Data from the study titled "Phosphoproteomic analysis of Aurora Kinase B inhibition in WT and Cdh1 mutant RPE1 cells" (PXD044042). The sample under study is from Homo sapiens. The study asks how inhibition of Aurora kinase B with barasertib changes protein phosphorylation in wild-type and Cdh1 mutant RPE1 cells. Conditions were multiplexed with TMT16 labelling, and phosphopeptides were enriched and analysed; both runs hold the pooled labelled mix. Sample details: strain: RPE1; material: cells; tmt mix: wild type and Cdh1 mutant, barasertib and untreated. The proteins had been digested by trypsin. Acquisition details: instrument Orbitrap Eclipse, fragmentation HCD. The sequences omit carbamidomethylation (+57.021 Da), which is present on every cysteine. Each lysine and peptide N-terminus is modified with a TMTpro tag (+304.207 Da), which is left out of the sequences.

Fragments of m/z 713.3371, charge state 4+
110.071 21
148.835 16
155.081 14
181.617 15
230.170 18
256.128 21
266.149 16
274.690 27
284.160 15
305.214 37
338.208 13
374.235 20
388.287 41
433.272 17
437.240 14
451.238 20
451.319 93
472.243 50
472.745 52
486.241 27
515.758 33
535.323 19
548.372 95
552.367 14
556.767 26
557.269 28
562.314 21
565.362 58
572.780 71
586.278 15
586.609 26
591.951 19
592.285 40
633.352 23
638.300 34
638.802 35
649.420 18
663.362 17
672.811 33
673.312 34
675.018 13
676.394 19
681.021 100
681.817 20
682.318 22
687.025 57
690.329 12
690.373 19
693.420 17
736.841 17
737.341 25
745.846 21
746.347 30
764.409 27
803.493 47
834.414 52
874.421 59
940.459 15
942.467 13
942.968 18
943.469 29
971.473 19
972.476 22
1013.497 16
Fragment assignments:
ion	m/z
y1	451.319
y2	565.362
y3	693.420
b3	663.362
b4	764.409
b5^2	451.238
b6^2	515.758
b7^2	572.780
b8^2	638.300
b9^2	681.817
b10^2	745.846
y3-NH3	676.394
b9-H2O^2	672.811
b10-H2O^2	736.841
imm. H	110.071
tag ion	305.214
b8^2 iso1	638.802
b9-H2O^2 iso1	673.312
b9^2 iso1	682.318
b10-H2O^2 iso1	737.341
b10^2 iso1	746.347
First choice: ETQTHENMSQLS[Phospho]EEEQNK, moderate, 65%; ETQTHENMS[Phospho]QLSEEEQNK, very low, 35%
The fragments leave the site open.
Protein match: Kanadaptin (SLC4A1AP, Q9BWU0)
Protein positions: 647-664
Species: Homo sapiens
Neutral mass: 2849.319 Da